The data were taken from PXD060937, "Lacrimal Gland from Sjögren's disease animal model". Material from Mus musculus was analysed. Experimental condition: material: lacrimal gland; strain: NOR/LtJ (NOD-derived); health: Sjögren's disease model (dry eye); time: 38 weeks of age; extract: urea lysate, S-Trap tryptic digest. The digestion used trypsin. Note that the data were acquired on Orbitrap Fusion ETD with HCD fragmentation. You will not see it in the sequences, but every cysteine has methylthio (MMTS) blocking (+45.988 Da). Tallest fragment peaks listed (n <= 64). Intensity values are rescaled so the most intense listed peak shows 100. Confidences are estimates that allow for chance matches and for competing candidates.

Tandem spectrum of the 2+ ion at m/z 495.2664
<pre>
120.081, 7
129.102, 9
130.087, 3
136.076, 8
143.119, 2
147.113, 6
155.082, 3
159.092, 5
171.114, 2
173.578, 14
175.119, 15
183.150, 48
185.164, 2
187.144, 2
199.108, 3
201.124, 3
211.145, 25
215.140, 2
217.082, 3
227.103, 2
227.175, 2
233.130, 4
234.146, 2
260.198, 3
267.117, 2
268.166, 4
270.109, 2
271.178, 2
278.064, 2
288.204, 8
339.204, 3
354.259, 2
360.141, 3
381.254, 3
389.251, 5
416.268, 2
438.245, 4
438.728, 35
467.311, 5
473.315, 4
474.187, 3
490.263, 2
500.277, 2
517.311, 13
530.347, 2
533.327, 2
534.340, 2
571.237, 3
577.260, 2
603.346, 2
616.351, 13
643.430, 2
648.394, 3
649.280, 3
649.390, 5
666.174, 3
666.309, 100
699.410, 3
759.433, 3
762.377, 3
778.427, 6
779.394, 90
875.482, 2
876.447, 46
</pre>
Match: IPLCQTIR - 99%
Formula: C42H76N12O11S2; Calculated monoisotopic mass: 988.5198 Da; Protein match: Exocrine gland secreted peptide 18 (Esp18, A8R0V1); Protein's organism: Mus musculus; Precursor neutral mass: 988.518 Da
Labelled peaks: [(666.309, "y(5)"), (779.394, "y(6)"), (183.150, "a(2)"), (876.447, "y(7)"), (438.728, "y(7)^2"), (211.145, "b(2)"), (175.119, "y(1)"), (517.311, "y(4)"), (288.204, "y(2)"), (389.251, "y(3)"), (649.280, "y(5)-NH3"), (360.141, "int. PLC"), (271.178, "y(2)-NH3"), (187.144, "int. TI-CO"), (278.064, "int. CQ"), (215.140, "int. TI")]